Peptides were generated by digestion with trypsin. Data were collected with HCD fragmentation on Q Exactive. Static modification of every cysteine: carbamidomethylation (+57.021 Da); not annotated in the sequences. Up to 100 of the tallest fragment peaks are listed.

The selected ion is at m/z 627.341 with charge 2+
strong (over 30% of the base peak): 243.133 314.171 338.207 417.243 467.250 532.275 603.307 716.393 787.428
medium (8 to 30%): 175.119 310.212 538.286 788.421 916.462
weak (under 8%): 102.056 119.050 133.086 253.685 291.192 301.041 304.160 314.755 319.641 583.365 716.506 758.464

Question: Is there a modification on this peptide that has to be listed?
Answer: Yes, this peptide carries cyclisation to pyroglutamate on the N-terminus.

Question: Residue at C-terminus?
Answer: Arginine, R.

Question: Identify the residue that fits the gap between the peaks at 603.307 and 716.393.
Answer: The distance between the peaks is 113.086, which fits the residue mass of leucine or isoleucine (L/I), 113.084.

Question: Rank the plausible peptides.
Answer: (pyro)-QLLEAIADLER [very strong, 99%]

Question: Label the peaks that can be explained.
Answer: y5+ 603.307; y7+ 787.428; y6+ 716.393; internal LE 243.133; b3+ 338.207; b4+ 467.250; y3+ 417.243; y4+ 532.275; internal LEA 314.171; y1+ 175.119; y8+ 916.462; b5+ 538.286; a3+ 310.212; y2+ 304.160; immonium E 102.056

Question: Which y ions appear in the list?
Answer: y1, y2, y3, y4, y5, y6, y7 and y8.

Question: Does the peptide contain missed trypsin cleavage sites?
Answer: No missed sites.

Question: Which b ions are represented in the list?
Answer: b3, b4 and b5.

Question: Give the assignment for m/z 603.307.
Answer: m/z 603.307 is labelled y5+, which refers to the last 5 residues (ADLER), charge 1+.